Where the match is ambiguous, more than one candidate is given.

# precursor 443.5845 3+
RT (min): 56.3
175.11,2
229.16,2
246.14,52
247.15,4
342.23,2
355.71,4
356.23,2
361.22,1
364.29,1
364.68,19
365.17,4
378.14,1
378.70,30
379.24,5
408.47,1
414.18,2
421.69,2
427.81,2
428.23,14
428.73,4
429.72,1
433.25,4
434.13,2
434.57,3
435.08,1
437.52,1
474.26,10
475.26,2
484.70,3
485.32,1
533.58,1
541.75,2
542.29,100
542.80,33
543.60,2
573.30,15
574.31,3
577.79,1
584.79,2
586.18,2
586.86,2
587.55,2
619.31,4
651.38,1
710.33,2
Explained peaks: 246.14 y2+ +AR, 474.26 y4+ +ID, 573.30 y5+ +V, 355.71 y6++ +H, 433.25 b1+ +[TMTpro]-Q, 619.31 b2+ +W, 378.70 b3++ +H, 428.23 b4++ +V, 484.70 b5++ +I, 542.29 b6++ +D, 475.26 y4+ isotope, 574.31 y5+ isotope
Suggested sequence: [TMTpro]-QWHVIDAR - 99%
Modified residues: a TMTpro tag on the N-terminus
Monoisotopic mass: 1327.7322 Da
Precursor error: -0.4 ppm
Share of listed intensity explained: 68%
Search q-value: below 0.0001
Order not fixed by the main ion series: A7-R8

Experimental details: Source organism: Streptomyces formicae. Experimental condition: material: whole-cell biomass; medium: SFM agar; time: 5 days growth. For digestion, trypsin was used. The fragmentation method was CID, and the measurements were made on Orbitrap Eclipse. Low-resolution MS/MS; allow 0.5 m/z on fragment masses.